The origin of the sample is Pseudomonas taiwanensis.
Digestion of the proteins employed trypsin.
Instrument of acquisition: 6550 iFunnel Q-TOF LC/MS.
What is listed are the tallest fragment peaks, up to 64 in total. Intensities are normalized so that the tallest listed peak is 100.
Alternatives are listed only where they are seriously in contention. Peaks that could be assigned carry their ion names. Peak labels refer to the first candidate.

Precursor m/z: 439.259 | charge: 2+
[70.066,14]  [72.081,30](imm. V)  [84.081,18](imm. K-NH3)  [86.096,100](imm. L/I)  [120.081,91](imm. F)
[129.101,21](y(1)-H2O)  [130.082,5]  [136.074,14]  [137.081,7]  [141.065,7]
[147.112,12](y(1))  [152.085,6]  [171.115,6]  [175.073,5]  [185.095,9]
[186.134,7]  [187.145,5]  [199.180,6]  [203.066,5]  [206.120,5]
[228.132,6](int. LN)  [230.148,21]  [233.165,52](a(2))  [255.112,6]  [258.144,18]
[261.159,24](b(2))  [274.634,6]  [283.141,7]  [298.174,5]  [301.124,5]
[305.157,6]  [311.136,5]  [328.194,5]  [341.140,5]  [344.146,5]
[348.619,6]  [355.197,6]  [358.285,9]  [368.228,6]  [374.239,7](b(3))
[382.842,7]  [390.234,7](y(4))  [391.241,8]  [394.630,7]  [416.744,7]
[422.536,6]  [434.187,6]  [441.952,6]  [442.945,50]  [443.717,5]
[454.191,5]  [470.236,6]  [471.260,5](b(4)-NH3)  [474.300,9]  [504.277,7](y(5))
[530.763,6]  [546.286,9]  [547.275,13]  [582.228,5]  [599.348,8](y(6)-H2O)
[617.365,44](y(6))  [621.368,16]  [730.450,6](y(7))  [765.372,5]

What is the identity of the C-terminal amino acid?
Lysine [K].

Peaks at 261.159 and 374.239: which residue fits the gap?
With a residue mass of 113.084, leucine or isoleucine (L/I) matches the gap of 113.080.

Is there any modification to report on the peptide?
No modification to report.

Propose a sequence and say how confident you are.
FLLNSVGK
Posterior probability: 99%
Also possible: none found

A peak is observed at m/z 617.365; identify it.
What appears at m/z 617.365 is y(6), namely the last 6 residues (LNSVGK), charge 1+.